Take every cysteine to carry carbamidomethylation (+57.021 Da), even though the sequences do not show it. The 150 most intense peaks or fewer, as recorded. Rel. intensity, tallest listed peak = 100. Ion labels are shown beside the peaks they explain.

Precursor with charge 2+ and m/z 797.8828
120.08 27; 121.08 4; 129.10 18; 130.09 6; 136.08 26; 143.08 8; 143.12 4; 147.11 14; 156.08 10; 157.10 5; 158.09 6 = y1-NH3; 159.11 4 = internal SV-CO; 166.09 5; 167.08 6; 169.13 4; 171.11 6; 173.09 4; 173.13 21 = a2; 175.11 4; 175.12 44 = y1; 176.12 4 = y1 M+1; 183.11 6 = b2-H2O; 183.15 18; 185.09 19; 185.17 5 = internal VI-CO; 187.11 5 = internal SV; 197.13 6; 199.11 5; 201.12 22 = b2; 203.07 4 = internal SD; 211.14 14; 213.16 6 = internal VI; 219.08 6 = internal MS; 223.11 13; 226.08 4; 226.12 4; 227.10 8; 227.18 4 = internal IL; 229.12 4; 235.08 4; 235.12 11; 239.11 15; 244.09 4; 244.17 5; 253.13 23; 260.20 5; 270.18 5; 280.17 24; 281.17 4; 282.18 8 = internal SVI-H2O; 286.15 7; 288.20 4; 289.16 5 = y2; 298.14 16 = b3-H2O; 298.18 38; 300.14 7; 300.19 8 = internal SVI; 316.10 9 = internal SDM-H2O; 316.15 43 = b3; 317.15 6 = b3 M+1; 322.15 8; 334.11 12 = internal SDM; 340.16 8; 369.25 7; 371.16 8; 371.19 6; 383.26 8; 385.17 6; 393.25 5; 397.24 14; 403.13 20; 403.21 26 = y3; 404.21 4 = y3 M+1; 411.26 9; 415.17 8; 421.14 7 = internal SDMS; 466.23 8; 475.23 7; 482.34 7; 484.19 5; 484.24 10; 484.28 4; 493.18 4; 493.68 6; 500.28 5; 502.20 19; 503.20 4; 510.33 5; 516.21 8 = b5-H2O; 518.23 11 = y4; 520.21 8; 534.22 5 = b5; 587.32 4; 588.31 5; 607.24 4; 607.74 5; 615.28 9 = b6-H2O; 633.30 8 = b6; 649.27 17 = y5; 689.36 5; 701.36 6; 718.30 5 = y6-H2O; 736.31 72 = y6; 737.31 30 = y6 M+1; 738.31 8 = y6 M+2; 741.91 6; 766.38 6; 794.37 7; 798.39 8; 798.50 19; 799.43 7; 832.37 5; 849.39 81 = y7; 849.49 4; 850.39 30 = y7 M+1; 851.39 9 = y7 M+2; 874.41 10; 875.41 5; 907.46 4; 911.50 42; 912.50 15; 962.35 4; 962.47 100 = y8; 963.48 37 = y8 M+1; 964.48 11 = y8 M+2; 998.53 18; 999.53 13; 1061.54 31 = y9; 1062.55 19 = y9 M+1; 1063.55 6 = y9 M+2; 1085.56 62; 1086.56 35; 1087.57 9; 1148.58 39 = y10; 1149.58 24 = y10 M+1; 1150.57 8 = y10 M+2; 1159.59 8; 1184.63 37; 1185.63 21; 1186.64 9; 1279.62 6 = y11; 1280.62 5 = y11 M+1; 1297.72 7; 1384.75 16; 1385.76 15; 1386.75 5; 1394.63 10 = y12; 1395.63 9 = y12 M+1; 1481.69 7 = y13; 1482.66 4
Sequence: ISDMSVILSMDNNR [0.99]
Theoretical neutral mass: 1593.7491 Da; Precursor mass error: +1.2 ppm; Intensity explained: 46%; Cleavages seen: 13 of 13; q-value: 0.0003; Protein's organism: Homo sapiens; Observed mass: 1593.751 Da

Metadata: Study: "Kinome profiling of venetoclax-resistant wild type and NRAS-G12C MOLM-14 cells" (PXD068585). Organism: Homo sapiens. Protease for the digest: trypsin. Fragment spectra were generated by HCD and measured on Q Exactive HF.